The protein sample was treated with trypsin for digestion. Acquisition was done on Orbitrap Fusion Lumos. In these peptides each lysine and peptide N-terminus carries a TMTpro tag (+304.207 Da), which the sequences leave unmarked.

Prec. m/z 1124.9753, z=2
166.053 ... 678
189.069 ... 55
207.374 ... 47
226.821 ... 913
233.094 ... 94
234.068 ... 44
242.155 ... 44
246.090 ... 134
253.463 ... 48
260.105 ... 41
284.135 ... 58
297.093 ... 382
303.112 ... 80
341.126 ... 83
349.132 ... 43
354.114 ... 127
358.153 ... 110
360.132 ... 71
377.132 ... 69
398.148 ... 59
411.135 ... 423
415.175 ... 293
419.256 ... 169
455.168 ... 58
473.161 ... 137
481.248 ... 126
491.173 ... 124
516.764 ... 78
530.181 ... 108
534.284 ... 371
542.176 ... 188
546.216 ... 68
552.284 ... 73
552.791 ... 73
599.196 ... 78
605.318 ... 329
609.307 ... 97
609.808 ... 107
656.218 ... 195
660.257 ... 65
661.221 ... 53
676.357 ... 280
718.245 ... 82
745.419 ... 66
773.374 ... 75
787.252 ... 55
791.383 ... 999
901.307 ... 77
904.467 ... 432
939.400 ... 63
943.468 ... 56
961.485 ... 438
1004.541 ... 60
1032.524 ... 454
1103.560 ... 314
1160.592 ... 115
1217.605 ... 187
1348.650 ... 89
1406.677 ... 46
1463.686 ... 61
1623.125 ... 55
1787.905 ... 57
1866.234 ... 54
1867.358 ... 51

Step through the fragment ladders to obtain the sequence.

Taking the precursor at m/z 1124.9753 with its charge of 2+, we get a neutral mass of 2247.936 Da.

y series, reading in from the C-terminus, initial value water plus a proton (19.018):
y1 166.053: +147.035 = M(+15.99)
y2 297.093: +131.040 = M
y3 354.114: +57.021 = G
y4 411.135: +57.021 = G
y5 542.176: +131.041 = M
y6 599.196: +57.020 = G
y7 656.218: +57.022 = G
y8 787.252: +131.034 = M
y 901.307: +114.055 = perhaps N, or G + G
From the final y ion to the full peptide (MH+): 1347.64 = a stretch of undetermined residues

b-ion ladder, read starting at the N-terminus, from a single proton (1.007):
b1 419.256: +418.249 = N with the terminal +304.21
b2 534.284: +115.028 = D
b3 605.318: +71.034 = A
b4 676.357: +71.039 = A
b5 791.383: +115.026 = D
b6 904.467: +113.084 = L/I
b7 961.485: +57.018 = G
b8 1032.524: +71.039 = A
b9 1103.560: +71.036 = A
b10 1160.592: +57.032 = G
b11 1217.605: +57.013 = G
b12 1348.650: +131.045 = M

Result: NDAADLGAAGGM[114.055 Da]MGGMGGMM(+15.99), incomplete where a mass is shown. Leu and Ile weigh the same, so both are written L.

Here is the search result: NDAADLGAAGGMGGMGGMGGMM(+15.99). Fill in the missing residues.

GG accounts for the 114.055 gap (calc. 114.043).
The peptide's calculated mass is 2247.938 Da.

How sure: 0.98
Annotation:
791.383  b5
166.053  y1
1032.524  b8
961.485  b7
904.467  b6
411.135  y4
297.093  y2
534.284  b2
605.318  b3
1103.560  b9
676.357  b4
656.218  y7
542.176  y5
1217.605  b11
419.256  b1
246.090  internal-GGM
354.114  y3
1160.592  b10
233.094  y2-CH4SO
1348.650  b12
303.112  internal-GGMG
599.196  y6
901.307  y10
773.374  b5-H2O
377.132  internal-MGGM
787.252  y8
189.069  internal-GM